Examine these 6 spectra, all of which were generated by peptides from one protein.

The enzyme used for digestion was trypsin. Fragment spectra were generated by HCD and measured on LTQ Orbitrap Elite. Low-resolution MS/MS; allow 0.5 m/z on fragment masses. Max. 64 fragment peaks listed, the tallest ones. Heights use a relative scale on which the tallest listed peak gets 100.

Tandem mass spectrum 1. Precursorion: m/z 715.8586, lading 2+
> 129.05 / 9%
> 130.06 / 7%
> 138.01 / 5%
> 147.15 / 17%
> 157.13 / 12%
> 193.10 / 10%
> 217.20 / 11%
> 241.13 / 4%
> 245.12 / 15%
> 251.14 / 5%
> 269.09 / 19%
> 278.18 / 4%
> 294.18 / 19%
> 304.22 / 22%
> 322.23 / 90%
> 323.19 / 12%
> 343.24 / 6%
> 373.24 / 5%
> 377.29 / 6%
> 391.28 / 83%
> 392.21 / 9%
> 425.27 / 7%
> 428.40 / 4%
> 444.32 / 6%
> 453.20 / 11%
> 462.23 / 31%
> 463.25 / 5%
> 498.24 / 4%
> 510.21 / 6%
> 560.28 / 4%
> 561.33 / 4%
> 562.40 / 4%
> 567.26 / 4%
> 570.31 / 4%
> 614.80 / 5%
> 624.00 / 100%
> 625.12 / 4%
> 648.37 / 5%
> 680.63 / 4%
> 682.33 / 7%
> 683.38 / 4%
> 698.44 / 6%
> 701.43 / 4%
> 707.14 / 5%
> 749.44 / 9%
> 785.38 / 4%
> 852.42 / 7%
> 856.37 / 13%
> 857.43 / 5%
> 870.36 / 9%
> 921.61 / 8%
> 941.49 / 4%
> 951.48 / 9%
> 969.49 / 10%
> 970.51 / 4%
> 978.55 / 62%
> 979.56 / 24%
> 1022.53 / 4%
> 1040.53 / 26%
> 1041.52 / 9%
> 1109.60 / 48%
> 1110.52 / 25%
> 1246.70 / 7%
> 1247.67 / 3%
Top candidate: ALHMGGDTSVAPFK (0.99)
Fragment matches:
  129.05 y1-H2O
  147.15 y1
  157.13 a2
  294.18 y2 or a3
  304.22 b3-H2O
  322.23 b3
  373.24 y3-H2O
  391.28 y3
  392.21 y3 13C
  425.27 a4
  444.32 y4-H2O
  453.20 b4
  462.23 y4
  463.25 y4 13C
  510.21 b5
  561.33 y5
  567.26 b6
  624.00 y12^2
  648.37 y6
  682.33 b7
  683.38 b7 13C
  749.44 y7
  852.42 b9-H2O
  870.36 b9
  921.61 y9
  941.49 a10
  951.48 b10-H2O
  969.49 b10
  970.51 b10 13C
  978.55 y10
  979.56 y10 13C
  1022.53 b11-H2O
  1040.53 b11
  1041.52 b11 13C
  1109.60 y11
  1110.52 y11 13C
  1246.70 y12
  1247.67 y12 13C

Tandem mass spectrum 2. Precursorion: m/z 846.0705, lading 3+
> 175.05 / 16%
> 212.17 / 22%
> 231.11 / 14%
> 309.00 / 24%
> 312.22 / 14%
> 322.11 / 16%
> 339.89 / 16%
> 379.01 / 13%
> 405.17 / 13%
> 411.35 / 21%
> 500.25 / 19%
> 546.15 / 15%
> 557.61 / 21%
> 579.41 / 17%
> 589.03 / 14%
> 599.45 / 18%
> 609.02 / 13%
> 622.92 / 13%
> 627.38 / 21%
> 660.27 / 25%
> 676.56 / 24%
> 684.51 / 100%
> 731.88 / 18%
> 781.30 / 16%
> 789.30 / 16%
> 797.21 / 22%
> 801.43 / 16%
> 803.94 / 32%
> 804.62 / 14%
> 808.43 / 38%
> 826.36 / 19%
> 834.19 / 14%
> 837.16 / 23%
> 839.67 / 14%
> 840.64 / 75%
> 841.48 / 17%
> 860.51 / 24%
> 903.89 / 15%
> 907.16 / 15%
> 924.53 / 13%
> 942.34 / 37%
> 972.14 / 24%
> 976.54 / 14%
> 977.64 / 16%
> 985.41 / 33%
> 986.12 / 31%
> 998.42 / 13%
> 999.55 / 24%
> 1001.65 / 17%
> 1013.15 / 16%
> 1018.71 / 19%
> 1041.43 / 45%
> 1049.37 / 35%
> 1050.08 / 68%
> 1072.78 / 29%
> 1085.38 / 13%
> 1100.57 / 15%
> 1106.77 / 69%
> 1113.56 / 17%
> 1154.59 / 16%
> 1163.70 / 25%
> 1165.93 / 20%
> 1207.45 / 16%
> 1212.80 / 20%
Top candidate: NPNIQSYITGYGDNPLENPHHR (0.99)
Fragment matches:
  175.05 y1
  212.17 b2
  312.22 y2
  500.25 y8^2
  546.15 y4
  557.61 y9^2
  660.27 y5
  789.30 y6
  803.94 y14^2
  808.43 y21^3
  860.51 y15^2
  942.34 y16^2
  985.41 y17^2
  999.55 y8
  1049.37 y18^2
  1113.56 y9

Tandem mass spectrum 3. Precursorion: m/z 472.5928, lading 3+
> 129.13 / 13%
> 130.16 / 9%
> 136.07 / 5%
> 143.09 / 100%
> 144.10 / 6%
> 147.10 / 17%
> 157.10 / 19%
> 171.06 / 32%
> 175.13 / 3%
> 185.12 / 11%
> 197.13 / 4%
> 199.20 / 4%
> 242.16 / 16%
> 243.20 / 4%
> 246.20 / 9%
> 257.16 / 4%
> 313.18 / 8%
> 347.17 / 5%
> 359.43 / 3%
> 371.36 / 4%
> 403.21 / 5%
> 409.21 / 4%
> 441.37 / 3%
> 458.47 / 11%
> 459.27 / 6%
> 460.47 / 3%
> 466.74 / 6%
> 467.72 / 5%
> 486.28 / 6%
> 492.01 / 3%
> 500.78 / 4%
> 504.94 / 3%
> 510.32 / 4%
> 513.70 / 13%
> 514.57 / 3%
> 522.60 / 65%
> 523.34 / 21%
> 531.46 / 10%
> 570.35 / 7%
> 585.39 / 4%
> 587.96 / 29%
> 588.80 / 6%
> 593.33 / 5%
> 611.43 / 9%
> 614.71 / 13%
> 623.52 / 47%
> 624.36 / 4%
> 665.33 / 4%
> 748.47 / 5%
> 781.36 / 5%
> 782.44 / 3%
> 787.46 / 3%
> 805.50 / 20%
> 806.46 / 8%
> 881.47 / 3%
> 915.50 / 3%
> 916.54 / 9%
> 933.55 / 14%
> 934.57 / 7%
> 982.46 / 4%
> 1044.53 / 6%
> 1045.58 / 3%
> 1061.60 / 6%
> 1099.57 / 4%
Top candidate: GLALQQGHTYTVK (0.99)
Fragment matches:
  129.13 y1-H2O
  136.07 imm Y
  143.09 a2
  147.10 y1
  171.06 b2
  242.16 b3
  246.20 y2
  458.47 y8-H2O^2
  510.32 y4
  522.60 y9-H2O^2
  531.46 y9^2
  587.96 y10^2
  611.43 y5 or b6
  623.52 y11^2
  748.47 y6
  805.50 y7 or b8
  915.50 y8-H2O
  916.54 y8-NH3
  933.55 y8
  934.57 y8 13C
  1044.53 y9-NH3
  1045.58 y9-NH3 13C
  1061.60 y9

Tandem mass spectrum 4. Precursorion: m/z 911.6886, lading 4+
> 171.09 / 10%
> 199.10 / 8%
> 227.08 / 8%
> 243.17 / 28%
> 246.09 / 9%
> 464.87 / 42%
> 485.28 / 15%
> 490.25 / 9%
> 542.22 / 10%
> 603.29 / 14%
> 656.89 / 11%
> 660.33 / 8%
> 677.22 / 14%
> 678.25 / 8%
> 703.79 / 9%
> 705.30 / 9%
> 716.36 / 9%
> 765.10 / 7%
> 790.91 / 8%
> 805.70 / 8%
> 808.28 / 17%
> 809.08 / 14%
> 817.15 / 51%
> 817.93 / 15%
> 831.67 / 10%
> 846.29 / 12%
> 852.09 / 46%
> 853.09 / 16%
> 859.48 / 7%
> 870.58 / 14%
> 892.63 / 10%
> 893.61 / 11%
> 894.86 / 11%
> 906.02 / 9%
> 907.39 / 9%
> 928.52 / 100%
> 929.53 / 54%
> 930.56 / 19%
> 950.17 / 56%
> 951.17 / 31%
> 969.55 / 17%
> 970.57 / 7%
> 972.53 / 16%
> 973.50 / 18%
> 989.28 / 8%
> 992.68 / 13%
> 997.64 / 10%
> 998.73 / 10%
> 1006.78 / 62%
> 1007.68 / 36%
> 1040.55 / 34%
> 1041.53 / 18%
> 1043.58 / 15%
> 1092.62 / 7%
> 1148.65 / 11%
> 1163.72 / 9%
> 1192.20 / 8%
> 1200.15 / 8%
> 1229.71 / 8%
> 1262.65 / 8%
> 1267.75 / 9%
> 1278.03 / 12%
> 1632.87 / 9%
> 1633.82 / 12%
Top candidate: ALHMGGDTSVAPFKDGSLNIPESGNGYPDILDEAR (0.99)
Fragment matches:
  227.08 b4^2
  246.09 y2 or y4^2
  464.87 y8^2
  485.28 b10^2
  490.25 y4
  603.29 y5
  660.33 y12^2
  703.79 b21^3 or y13^2
  716.36 y6
  817.15 y15^2
  852.09 b26^3
  870.58 b9
  907.39 p-H2O^4
  928.52 y8
  929.53 y8 13C
  950.17 b19^2
  969.55 b10
  970.57 b10 13C
  997.64 b20-H2O^2
  1006.78 b20^2
  1040.55 b11
  1041.53 b11 13C
  1148.65 y10
  1262.65 y11
  1632.87 y15
  1633.82 y15 13C

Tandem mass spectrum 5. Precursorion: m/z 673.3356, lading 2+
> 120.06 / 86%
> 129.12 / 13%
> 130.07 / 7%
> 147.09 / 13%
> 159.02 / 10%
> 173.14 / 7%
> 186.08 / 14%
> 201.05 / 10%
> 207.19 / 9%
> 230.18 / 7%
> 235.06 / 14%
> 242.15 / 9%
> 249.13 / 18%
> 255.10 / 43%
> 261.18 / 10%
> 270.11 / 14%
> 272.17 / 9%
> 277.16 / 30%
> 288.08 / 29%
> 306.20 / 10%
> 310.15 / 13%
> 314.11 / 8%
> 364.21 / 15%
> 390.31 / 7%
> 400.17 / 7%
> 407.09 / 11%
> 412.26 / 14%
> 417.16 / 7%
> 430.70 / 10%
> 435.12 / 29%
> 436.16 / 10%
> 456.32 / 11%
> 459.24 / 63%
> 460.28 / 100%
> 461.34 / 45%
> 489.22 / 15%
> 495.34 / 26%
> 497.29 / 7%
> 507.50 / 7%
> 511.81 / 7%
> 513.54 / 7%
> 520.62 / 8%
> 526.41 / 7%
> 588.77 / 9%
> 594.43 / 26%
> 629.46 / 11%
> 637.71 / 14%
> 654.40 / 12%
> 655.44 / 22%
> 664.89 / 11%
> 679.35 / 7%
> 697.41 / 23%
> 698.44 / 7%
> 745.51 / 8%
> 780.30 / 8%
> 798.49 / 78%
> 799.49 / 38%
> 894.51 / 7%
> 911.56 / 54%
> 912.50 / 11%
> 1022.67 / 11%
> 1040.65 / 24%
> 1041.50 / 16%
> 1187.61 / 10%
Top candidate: ASFEITSDGKYK (0.99)
Fragment matches:
  120.06 imm F
  129.12 y1-H2O
  147.09 y1
  159.02 b2
  306.20 b3
  310.15 y2
  417.16 b4-H2O
  435.12 b4
  436.16 b4 13C
  456.32 y8^2
  495.34 y4
  511.81 y9-H2O^2
  594.43 y10^2
  679.35 y6-H2O
  697.41 y6
  698.44 y6 13C
  798.49 y7
  799.49 y7 13C
  894.51 y8-NH3
  911.56 y8
  912.50 y8 13C
  1040.65 y9
  1041.50 y9 13C
  1187.61 y10

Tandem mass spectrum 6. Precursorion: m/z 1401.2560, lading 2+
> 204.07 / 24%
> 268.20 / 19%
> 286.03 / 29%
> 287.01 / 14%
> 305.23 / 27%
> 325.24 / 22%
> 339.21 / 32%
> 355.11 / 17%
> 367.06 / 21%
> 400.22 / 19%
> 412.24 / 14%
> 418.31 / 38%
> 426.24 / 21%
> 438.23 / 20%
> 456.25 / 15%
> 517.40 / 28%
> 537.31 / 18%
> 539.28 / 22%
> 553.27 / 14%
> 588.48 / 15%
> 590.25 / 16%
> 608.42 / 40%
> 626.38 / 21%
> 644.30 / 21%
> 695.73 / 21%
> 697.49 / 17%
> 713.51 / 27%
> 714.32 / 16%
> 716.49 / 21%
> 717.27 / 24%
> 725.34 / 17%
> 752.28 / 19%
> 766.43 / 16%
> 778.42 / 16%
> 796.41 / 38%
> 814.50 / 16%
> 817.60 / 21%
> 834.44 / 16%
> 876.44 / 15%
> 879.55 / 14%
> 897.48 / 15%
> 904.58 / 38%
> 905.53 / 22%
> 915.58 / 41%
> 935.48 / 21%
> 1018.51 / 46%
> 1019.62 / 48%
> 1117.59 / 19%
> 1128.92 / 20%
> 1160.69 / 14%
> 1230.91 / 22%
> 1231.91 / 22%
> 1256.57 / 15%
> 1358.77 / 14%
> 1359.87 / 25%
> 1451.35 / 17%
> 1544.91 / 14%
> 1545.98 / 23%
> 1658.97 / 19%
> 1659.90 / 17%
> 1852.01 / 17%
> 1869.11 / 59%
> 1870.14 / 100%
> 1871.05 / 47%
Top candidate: IATVATSSTTPINWQLVNSTGAAVLTGK (0.99)
Fragment matches:
  204.07 y2
  268.20 b3-H2O
  305.23 y3
  400.22 y4-H2O
  418.31 y4
  438.23 b5-H2O
  456.25 b5
  517.40 y5
  539.28 b6-H2O
  588.48 y6
  626.38 b7-H2O
  644.30 b7
  713.51 b8-H2O
  714.32 b8-H2O 13C
  716.49 y8
  814.50 b9-H2O
  817.60 y9
  904.58 y10
  915.58 b10-H2O
  1018.51 y11
  1117.59 y12
  1230.91 y13
  1358.77 y14
  1544.91 y15
  1658.97 y16
  1659.90 y16 13C
  1852.01 y18-NH3
  1869.11 y18

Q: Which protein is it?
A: Glucanase (Ccel_0732, B8I7V4, Ruminiclostridium cellulolyticum).

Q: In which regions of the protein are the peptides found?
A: ASFEITSDGKYK (59-70), GLALQQGHTYTVK (93-105), IATVATSSTTPINWQLVNSTGAAVLTGK (230-257), ALHMGGDTSVAPFK (400-413), ALHMGGDTSVAPFKDGSLNIPESGNGYPDILDEAR (400-434), NPNIQSYITGYGDNPLENPHHR (713-734).

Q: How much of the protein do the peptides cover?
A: 110 of 885 amino acid residues (12%).